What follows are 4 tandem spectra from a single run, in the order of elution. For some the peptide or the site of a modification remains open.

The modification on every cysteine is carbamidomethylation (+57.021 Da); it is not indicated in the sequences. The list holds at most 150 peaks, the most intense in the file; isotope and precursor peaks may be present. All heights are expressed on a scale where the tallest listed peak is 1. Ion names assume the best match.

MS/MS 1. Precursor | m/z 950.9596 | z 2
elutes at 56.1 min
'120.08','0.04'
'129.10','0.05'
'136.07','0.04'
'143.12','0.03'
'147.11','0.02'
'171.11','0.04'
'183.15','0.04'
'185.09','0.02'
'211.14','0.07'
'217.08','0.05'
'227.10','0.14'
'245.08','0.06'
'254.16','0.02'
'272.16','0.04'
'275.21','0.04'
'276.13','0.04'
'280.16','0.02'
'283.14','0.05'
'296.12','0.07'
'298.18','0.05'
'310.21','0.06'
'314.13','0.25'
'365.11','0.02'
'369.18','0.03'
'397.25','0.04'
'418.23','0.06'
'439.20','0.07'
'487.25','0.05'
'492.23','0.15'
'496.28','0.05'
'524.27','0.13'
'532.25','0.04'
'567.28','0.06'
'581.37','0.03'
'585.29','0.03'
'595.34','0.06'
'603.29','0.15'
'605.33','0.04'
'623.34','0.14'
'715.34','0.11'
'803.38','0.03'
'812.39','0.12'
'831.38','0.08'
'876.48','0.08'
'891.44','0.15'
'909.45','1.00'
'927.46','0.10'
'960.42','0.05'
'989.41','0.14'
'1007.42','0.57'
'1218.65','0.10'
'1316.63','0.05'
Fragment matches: y1 +K = 147.11 | y4 +PSS = 418.23 | y9 = 1007.42 | y12 +PIV = 1316.63 | b2 +GL = 171.11 | b3 +T = 272.16 | y1-H2O = 129.10 | y5-H3PO4 = 487.25 | y7-H3PO4 = 715.34 | y8-H3PO4 = 812.39 | y9-H3PO4 = 909.45 | y9-H2O = 989.41 | y12-H3PO4 = 1218.65 | b6-H2O = 567.28 | b9-H2O = 876.48 | a2 = 143.12 | PI-CO internal = 183.15 | SP internal = 185.09 | PI internal = 211.14 | ES internal = 217.08 | PE internal = 227.10 | SPI-H2O internal = 280.16 | PES-H2O internal = 296.12 | SPI internal = 298.18 | PIV internal = 310.21 | PES internal = 314.13 | SPIV internal = 397.25 | PESPI internal = 524.27 | PESPIV internal = 623.34
Call: GLTPESPIVPPPMS(ph)PSSK [confident, 98%]
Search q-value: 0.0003
Neutral mass: 1899.905 Da
Specificity: one end was not made by the enzyme
Order taken from the database: G1-L2, P4-S6, P7-V9, P10-S14, P15-S17

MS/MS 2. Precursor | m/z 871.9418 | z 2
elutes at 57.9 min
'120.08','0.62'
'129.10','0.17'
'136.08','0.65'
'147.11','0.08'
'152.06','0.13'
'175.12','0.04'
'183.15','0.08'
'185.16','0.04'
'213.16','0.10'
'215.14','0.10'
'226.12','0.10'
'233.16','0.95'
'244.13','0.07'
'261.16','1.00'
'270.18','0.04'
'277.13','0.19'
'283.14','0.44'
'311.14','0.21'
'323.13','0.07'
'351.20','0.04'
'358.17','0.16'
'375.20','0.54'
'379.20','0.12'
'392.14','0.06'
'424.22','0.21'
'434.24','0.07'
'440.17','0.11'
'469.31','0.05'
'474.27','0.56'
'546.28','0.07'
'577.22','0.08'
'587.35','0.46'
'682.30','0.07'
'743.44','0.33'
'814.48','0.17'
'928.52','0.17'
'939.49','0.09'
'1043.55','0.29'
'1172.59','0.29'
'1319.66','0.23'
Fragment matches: y1 +K = 147.11 | y3 +NN = 375.20 | y4 +V = 474.27 | y5 +I = 587.35 | y7 +GV = 743.44 | y8 +A = 814.48 | y9 +N = 928.52 | y10 +D = 1043.55 | y11 +E = 1172.59 | y12 +F = 1319.66 | b2 +FL = 261.16 | b3 +Y = 424.22 | y1-H2O = 129.10 | y2-NH3 = 244.13 | y3-NH3 = 358.17 | a2 = 233.16 | VI-CO internal = 185.16 | VI internal = 213.16 | GVI internal = 270.18 | YF-CO internal = 283.14 | YF internal = 311.14 | FED internal = 392.14 | imm F = 120.08 | imm Y = 136.08
Call: FLYFEDNAGVIVNNK [confident, 99%]
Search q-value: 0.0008
Neutral mass: 1741.869 Da
Specificity: one end was not made by the enzyme
Order taken from the database: F1-L2, G9-V10

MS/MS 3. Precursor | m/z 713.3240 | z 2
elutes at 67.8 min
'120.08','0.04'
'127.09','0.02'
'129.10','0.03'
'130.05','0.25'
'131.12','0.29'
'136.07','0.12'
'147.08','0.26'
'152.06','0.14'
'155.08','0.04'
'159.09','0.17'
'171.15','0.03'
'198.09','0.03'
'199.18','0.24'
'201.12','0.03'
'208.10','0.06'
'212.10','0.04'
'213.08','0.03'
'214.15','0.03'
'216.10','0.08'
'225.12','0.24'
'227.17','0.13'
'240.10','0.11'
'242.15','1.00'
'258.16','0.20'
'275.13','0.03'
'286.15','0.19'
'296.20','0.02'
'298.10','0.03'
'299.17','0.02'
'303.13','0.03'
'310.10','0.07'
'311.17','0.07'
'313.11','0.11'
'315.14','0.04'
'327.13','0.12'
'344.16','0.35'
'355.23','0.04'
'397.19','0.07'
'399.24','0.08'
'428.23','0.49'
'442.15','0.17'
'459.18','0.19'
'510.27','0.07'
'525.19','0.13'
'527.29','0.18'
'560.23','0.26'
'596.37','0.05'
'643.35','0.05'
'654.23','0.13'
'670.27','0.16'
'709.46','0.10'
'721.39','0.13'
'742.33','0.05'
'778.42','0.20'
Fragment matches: y1 +Q = 147.08 | y2 +Q = 275.13 | b2 +LQ = 242.15 | b3 +W = 428.23 | b4 +V = 527.29 | y1-NH3 = 130.05 | y3-H3PO4 = 344.16 | y4-H3PO4 = 459.18 | y5-H3PO4 = 560.23 | b2-NH3 = 225.12 | b4-NH3 = 510.27 | a2 = 214.15 | WV-CO internal = 258.16 | WV internal = 286.15 | QW internal = 315.14 | WVL internal = 399.24 | imm W = 159.09
Call: LQWVLQTDS(ph)QQ [probable, 90%] or LQWVLQT(ph)DSQQ [unlikely, 10%]
Too few site-determining ions to place the modification firmly.
Neutral mass: 1424.633 Da
Specificity: one end was not made by the enzyme
Order taken from the database: L1-Q2, L5-S9

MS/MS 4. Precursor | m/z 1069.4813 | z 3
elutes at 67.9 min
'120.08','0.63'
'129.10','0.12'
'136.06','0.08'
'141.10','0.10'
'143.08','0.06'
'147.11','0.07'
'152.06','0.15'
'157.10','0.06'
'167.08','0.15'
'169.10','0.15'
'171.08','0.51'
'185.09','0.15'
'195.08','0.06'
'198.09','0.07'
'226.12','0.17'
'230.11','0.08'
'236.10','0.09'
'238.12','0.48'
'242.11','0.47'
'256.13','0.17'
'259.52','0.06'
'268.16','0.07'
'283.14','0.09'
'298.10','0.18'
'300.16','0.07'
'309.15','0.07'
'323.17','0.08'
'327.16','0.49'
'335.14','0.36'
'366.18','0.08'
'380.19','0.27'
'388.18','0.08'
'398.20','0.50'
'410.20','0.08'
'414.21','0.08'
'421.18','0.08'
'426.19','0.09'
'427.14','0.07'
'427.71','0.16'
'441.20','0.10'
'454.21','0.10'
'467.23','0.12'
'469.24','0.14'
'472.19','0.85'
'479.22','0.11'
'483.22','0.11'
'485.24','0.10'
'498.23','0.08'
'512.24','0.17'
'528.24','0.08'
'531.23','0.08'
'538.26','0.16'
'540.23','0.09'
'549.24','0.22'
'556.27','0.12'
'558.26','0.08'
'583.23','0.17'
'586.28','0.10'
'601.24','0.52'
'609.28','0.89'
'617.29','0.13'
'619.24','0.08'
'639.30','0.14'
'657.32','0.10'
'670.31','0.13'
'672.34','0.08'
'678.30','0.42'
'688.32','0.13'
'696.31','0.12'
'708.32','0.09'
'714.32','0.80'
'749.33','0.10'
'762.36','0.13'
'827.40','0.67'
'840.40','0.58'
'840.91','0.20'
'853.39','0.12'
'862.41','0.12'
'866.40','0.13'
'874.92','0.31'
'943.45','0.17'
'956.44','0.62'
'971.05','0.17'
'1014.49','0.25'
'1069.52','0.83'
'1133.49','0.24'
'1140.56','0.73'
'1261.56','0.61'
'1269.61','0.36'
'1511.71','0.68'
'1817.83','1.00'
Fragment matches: y3 +CGV = 335.14 | y4 +H = 472.19 | y5 +E = 601.24 | y6 +L = 714.32 | y7 +L = 827.40 | y7(2+) = 414.21 | y8 +E = 956.44 | y10 +AL = 1140.56 | y11 +E = 1269.61 | y15 = 1511.71 | y17(2+) +PA = 840.40 | b7 = 586.28 | b8 +A = 657.32 | y2-H2O = 157.10 | y5-H2O = 583.23 | y6-H2O = 696.31 | y18-H3PO4(2+) = 874.92 | b2-H2O = 171.08 | b3-H2O = 242.11 | b5-H2O = 426.19 | b8-H2O = 639.30 | AP-CO internal = 141.10 | AA internal = 143.08 | PS-H2O internal = 167.08 | AP internal = 169.10 | PS internal = 185.09 | PAG internal = 226.12 | SAA internal = 230.11 | APS-H2O internal = 238.12 | APS internal = 256.13 | PAGG internal = 283.14 | HC internal = 298.10 | APSA internal = 327.16 | LEH internal = 380.19 | PSAAA internal = 398.20 | EHC internal = 427.14 | PSAAAS internal = 485.24 | y17(2+) isotope = 840.91
Call: STAPSAAASASASAAASS(ph)PAGGGAEALELLEHCGV [unlikely, 35%] or STAPSAAASAS(ph)ASAAASSPAGGGAEALELLEHCGV [unlikely, 20%] or STAPSAAAS(ph)ASASAAASSPAGGGAEALELLEHCGV [unlikely, 15%] or STAPSAAASASAS(ph)AAASSPAGGGAEALELLEHCGV [unlikely, 10%]
Too few site-determining ions to place the modification firmly.
Neutral mass: 3205.422 Da

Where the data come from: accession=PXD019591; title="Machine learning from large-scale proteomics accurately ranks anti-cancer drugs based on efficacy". Biological source: Homo sapiens. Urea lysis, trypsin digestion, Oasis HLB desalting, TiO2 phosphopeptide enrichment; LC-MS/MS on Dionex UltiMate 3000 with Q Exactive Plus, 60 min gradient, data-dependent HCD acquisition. Sample details: material: cancer cell line. Cleavage enzyme: trypsin. Instrument used: Q Exactive Plus.